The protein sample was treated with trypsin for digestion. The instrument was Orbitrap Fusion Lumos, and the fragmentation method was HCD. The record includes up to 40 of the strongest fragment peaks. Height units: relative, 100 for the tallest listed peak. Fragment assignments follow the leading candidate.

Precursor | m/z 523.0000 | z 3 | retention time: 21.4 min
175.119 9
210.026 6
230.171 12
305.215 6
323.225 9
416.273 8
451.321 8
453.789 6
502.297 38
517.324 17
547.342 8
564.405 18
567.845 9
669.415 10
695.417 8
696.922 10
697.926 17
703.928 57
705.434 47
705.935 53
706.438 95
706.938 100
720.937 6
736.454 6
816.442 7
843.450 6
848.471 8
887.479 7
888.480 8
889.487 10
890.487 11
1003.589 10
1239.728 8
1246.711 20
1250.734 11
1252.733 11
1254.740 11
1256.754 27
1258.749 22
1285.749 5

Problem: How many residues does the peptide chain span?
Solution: Length: 8 residues.

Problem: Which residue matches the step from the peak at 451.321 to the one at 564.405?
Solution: Observed 113.084, residue mass 113.084, matched to leucine or isoleucine (L/I).

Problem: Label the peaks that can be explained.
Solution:
305.215	intact tag
416.273	b_4^2
451.321	y_1
502.297	b_6^2
517.324	p-NH3^3
564.405	y_2
736.454	y_4
848.471	y_5-NH3
1003.589	b_6

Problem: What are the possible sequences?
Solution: RK(tmtpro)LEGDLK(tmtpro), 98%

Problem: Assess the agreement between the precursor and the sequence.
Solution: Calc. m/z 522.9990, error +2.0 ppm.

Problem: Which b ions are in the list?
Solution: b4 and b6.

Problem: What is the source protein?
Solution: Myosin-2 (Myh2, G3UW82), residues 1060 to 1067; the same sequence is also encoded elsewhere (other genes: 8).

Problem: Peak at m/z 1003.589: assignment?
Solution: The signal at m/z 1003.589 is annotated b_6: the first 6 residues (RKLEGD), charge 1+.